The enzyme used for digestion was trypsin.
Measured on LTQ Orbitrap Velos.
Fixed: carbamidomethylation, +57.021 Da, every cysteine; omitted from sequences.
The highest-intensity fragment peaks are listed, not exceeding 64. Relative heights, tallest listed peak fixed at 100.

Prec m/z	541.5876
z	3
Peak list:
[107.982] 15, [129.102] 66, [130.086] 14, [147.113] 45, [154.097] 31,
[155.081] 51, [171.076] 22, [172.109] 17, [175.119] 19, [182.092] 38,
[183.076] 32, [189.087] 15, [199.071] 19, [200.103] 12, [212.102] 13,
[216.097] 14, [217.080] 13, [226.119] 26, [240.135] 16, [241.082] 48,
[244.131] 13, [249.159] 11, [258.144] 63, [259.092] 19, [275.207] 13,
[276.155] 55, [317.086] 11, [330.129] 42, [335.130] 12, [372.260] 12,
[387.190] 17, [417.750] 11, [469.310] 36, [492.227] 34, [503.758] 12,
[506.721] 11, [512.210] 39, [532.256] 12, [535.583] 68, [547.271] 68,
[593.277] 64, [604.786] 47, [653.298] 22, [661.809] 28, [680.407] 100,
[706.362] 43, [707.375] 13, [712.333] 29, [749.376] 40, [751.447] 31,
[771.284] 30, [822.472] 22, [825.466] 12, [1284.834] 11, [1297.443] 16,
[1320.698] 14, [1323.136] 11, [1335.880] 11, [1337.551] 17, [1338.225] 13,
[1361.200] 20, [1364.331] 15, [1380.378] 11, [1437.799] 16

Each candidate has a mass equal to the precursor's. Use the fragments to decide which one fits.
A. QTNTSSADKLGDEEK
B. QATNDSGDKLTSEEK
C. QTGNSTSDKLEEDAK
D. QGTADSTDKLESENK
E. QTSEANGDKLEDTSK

(B)

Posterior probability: 99%
Peak annotations:
147.11  y1
276.16  y2
492.23  y4
593.28  y5
706.36  y6
503.76  y9²⁺
547.27  y10²⁺
604.79  y11²⁺
661.81  y12²⁺
712.33  y13²⁺
200.10  b2
129.10  y1-H2O
130.09  y1-NH3
258.14  y2-H2O
387.19  y3-H2O
653.30  y12-NH3²⁺
182.09  b2-H2O
183.08  b2-NH3
512.21  b5-H2O
771.28  b8-H2O
172.11  a2
535.58  prec-H2O³⁺
171.08  int(TS-H2O)
189.09  int(TS)
199.07  int(SE-H2O)
216.10  int(TN)
217.08  int(SE)
241.08  int(EE-H2O)
244.13  int(DK)
259.09  int(EE)